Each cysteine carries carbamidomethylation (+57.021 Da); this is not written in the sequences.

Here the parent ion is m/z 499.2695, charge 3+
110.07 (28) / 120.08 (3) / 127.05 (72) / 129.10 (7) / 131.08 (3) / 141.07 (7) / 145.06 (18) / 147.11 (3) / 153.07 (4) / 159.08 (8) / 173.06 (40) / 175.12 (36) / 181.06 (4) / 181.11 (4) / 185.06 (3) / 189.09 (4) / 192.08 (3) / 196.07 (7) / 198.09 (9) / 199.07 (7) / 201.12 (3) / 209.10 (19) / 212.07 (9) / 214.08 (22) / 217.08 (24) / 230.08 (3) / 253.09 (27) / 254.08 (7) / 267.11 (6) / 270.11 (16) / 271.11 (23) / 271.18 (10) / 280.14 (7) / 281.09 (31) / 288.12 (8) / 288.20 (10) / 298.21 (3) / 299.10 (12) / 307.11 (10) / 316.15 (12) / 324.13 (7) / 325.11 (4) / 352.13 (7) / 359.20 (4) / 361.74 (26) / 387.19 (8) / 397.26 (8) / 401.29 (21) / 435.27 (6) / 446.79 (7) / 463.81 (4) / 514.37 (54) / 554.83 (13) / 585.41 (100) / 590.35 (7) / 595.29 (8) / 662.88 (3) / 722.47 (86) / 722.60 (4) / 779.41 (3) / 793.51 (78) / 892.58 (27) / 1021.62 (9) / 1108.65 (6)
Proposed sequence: GDGSASEVAHALLLR
Reliability: 99%
Calculated monoisotopic mass: 1494.7791 Da | Precursor mass error: +5.1 ppm | Share of listed intensity explained: 72% | Backbone bonds with an ion: 13 of 14 | Protein: Ceramide kinase-like protein (CERKL, Q49MI3) | Species: Homo sapiens | Precursor neutral mass: 1494.787 Da
Fragment ions: 110.07 -> imm. H | 131.08 -> internal SA-CO | 141.07 -> internal SA-H2O | 145.06 -> a2 | 159.08 -> internal SA | 173.06 -> b2 | 175.12 -> y1 | 181.11 -> internal AH-CO | 189.09 -> internal SE-CO | 199.07 -> internal SE-H2O | 209.10 -> internal AH | 212.07 -> b3-H2O | 217.08 -> internal SE | 230.08 -> b3 | 270.11 -> internal ASE-H2O | 271.18 -> y2-NH3 | 280.14 -> internal AHA | 288.12 -> internal ASE | 288.20 -> y2 | 298.21 -> internal ALL | 299.10 -> b4-H2O | 316.15 -> internal SEV | 361.74 -> y6++ | 387.19 -> internal ASEV | 397.26 -> y7++ | 401.29 -> y3 | 435.27 -> internal HALL | 446.79 -> y8++ | 514.37 -> y4 | 554.83 -> y10++ | 585.41 -> y5 | 590.35 -> y11++ | 722.47 -> y6 | 793.51 -> y7 | 892.58 -> y8 | 1021.62 -> y9 | 1108.65 -> y10

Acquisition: Source organism: Homo sapiens. Fragmentation = HCD.